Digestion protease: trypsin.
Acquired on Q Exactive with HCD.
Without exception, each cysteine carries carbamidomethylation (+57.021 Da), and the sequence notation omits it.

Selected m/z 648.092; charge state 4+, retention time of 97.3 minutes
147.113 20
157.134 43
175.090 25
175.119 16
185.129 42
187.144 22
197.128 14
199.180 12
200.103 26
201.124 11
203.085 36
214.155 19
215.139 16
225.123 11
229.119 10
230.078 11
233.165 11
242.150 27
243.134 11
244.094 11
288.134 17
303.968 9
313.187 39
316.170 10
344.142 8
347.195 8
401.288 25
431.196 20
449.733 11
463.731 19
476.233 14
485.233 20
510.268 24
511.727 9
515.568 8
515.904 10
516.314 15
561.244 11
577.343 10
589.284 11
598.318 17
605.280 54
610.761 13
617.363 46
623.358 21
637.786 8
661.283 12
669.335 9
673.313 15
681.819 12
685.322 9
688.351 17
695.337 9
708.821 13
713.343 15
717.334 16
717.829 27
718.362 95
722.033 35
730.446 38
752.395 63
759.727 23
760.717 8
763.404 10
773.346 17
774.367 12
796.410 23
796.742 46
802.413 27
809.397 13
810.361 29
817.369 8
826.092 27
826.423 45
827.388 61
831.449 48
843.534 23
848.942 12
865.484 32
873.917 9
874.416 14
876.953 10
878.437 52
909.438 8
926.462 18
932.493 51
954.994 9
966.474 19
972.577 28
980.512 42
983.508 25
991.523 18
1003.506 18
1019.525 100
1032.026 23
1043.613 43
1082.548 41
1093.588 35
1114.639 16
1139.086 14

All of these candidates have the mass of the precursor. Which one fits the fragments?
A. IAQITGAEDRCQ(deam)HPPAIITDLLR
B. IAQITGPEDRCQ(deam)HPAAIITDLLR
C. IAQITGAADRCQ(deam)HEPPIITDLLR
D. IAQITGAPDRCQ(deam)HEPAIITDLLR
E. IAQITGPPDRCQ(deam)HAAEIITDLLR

E, peptide IAQITGPPDRCQ(deam)HAAEIITDLLR. Per candidate, the matched b and y ions number 20 for A, 20 for B, 19 for C, 19 for D and 25 for E.

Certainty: fairly confident, 90%
Peak assignments: 157.13 a2, 175.12 y1, 185.13 b2, 313.19 b3, 401.29 y3, 516.31 y4, 617.36 y5, 669.34 y17+++, 688.35 y18+++, 722.03 y19+++, 730.45 y6, 759.73 y20+++, 802.41 y21+++, 809.40 b15++, 826.09 y22+++, 826.42 y22+++ isotope, 843.53 y7, 848.94 y14++, 873.92 b16++, 874.42 b16++ isotope, 954.99 y16++, 972.58 y8, 1003.51 y17++, 1032.03 y18++, 1043.61 y9, 1082.55 y19++, 1114.64 y10, 1139.09 y20++